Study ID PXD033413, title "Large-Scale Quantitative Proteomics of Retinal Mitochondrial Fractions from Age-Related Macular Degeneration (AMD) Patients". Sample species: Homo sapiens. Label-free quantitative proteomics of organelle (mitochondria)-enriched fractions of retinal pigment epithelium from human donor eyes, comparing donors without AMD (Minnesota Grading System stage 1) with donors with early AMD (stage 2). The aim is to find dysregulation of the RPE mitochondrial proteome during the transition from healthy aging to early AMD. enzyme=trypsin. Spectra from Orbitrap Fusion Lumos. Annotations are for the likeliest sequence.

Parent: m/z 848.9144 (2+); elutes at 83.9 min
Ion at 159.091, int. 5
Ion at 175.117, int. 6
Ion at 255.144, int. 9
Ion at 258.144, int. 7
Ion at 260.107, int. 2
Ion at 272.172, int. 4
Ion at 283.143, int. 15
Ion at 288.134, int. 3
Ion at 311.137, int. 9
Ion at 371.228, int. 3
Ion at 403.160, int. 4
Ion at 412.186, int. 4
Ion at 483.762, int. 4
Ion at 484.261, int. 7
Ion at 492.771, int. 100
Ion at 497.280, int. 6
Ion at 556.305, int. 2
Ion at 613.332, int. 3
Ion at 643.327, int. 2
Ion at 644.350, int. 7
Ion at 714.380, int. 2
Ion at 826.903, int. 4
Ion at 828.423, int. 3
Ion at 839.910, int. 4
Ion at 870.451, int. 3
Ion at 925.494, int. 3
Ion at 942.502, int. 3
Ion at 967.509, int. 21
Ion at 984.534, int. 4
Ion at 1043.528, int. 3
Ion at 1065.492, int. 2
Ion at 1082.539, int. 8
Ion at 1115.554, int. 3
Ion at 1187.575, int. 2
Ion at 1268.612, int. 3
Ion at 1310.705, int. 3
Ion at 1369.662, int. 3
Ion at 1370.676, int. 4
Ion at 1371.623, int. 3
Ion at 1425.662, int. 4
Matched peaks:
- 175.117: y1
- 272.172: y2
- 497.280: y4
- 644.350: y5
- 984.534: y8
- 492.771: y8(2+)
- 643.327: y10(2+)
- 311.137: b2
- 412.186: b3
- 1425.662: b11
- 255.144: y2-NH3
- 870.451: y7-NH3
- 967.509: y8-NH3
- 483.762: y8-H2O(2+)
- 484.261: y8-NH3(2+)
- 1082.539: y9-NH3
- 1268.612: y10-NH3
- 1369.662: y11-NH3
- 283.143: a2
- 839.910: parent-H2O(2+)
- 288.134: int. TW
- 403.160: int. TWD
- 159.091: Imm-W
- 1370.676: y11-NH3 isotope
Candidates, best first:
1. YFTWDPSRFPQPR - confident, 99%
PTMs: none; Precursor error: -0.9 ppm; Explained intensity: 83%; Source protein: Neutral alpha-glucosidase AB (GANAB, Q14697); Measured neutral mass: 1695.814 Da; Order not shown by the fragments: Y1-F2, W4-D5, P6-R8, P10-Q11